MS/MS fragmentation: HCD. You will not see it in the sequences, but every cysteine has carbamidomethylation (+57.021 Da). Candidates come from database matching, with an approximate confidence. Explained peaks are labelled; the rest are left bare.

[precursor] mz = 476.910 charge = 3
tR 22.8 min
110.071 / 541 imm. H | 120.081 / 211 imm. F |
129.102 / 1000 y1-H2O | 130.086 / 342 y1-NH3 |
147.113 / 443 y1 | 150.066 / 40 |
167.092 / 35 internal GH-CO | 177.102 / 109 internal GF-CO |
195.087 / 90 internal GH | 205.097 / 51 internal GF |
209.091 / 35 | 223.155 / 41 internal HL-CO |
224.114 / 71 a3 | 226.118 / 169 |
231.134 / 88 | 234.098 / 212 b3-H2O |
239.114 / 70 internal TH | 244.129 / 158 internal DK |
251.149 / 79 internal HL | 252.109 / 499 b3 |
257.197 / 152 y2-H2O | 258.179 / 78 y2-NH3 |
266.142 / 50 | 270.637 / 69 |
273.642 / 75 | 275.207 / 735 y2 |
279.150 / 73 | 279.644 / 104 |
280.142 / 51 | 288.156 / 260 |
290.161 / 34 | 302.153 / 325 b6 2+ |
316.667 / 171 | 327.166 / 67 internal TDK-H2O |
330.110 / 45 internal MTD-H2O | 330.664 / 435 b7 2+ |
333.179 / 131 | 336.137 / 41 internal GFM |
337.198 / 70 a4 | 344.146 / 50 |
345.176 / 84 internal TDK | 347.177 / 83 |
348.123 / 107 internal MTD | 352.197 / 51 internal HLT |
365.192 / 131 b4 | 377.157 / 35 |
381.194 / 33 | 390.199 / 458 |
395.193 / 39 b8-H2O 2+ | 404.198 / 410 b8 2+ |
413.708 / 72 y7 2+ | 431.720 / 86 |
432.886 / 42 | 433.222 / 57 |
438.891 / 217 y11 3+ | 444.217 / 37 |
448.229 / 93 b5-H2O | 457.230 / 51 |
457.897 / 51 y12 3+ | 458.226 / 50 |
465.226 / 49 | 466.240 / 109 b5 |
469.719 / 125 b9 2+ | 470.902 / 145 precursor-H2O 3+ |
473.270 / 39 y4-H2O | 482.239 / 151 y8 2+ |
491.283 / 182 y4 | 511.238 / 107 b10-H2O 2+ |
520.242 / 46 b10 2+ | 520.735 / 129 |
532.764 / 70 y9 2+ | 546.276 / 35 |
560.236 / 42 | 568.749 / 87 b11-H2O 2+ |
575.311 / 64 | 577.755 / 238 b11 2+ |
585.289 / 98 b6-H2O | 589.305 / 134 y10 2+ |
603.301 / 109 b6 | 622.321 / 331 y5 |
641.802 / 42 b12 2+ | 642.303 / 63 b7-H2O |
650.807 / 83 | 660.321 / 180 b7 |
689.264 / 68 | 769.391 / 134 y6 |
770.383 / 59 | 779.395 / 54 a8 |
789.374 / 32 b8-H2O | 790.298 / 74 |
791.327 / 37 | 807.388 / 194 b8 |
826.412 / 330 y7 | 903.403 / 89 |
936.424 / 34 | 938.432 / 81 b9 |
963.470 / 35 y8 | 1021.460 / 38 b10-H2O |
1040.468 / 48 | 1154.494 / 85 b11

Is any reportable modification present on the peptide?
No modification to report.

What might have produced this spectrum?
GGHLTHGFMTDKK
Conf.: highly likely